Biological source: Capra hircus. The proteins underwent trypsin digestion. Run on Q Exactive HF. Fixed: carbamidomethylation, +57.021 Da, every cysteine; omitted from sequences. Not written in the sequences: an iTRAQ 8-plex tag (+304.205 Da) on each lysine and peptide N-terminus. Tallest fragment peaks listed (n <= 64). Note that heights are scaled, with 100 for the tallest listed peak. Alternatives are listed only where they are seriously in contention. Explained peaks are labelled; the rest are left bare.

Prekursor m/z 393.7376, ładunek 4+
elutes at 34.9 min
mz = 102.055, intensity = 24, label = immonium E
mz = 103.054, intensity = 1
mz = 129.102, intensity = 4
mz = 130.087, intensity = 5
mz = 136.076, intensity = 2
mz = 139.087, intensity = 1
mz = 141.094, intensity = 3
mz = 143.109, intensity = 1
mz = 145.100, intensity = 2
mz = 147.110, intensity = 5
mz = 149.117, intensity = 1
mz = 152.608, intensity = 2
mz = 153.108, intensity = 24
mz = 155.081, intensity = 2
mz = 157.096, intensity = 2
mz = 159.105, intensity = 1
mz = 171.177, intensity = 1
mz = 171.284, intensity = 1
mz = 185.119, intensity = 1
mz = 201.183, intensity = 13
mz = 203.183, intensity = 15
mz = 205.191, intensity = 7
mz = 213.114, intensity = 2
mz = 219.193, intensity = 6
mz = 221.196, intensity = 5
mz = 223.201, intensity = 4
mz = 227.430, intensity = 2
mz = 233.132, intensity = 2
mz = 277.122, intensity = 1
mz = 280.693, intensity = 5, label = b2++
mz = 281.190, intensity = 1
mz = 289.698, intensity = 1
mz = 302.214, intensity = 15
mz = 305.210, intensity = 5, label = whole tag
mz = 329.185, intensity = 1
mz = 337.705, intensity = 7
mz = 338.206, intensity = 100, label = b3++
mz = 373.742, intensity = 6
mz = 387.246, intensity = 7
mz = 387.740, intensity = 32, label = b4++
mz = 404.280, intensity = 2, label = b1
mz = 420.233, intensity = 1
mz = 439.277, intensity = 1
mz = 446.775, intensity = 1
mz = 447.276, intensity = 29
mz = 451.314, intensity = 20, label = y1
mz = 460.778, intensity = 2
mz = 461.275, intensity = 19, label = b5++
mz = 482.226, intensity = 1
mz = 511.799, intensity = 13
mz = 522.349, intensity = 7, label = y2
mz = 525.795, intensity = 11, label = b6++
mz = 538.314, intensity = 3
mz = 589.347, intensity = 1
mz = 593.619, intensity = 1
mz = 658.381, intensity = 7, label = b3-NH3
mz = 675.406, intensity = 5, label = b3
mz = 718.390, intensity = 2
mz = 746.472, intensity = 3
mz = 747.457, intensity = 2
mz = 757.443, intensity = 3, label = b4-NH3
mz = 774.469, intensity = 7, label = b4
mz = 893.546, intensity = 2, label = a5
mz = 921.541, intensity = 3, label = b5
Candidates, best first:
- VRDVFEAK [99%]
Mods: only the fixed ones
Monoisotopic mass: 1570.9293 Da
Explained intensity: 54%
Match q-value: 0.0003
Protein: Inosine-5'-monophosphate dehydrogenase (IMPDH2, A0A8C2SJ22)
Precursor neutral mass: 1570.921 Da